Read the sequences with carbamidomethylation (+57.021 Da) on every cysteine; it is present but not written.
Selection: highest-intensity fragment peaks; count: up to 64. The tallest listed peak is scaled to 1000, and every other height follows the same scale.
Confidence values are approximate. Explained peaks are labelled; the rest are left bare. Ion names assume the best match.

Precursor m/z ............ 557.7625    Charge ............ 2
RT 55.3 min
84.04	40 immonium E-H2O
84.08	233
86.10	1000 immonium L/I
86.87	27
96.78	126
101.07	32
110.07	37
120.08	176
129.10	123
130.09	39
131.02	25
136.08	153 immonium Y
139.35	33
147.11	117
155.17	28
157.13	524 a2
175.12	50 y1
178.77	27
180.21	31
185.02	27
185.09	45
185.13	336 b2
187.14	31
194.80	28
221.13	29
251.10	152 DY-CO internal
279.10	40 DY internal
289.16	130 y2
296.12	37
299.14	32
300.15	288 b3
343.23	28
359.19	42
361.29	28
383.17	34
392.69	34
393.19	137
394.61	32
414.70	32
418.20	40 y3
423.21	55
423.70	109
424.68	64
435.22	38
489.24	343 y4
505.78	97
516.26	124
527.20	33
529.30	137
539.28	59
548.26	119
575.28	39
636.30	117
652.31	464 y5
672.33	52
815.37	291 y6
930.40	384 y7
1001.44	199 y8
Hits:
  LADYYAENR (very high, 99%)
PTMs: none
Formula: C49H71N13O17
Calculated mass: 1113.5091 Da
Precursor mass error: +1.2 ppm
Explained intensity: 62%
Bonds covered: 8 of 8
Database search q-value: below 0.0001
From protein: [Ribosomal protein uS5]-alanine N-acetyltransferase (rimJ, P0A949)
Protein's organism: Escherichia coli
Order not shown by the fragments: none

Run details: Organisms in this study: Escherichia coli and Bacillus subtilis subsp. subtilis 6051-HGW. Recorded for this sample: strain: K12; material: cells; medium: M9 minimal medium with glucose; treatment: glucose-2-13C labeling; dose: 0% 13C2 glucose (natural abundance). The enzyme used for digestion was trypsin. Mass spectrometer: Q Exactive Plus. Fragmentation method: HCD.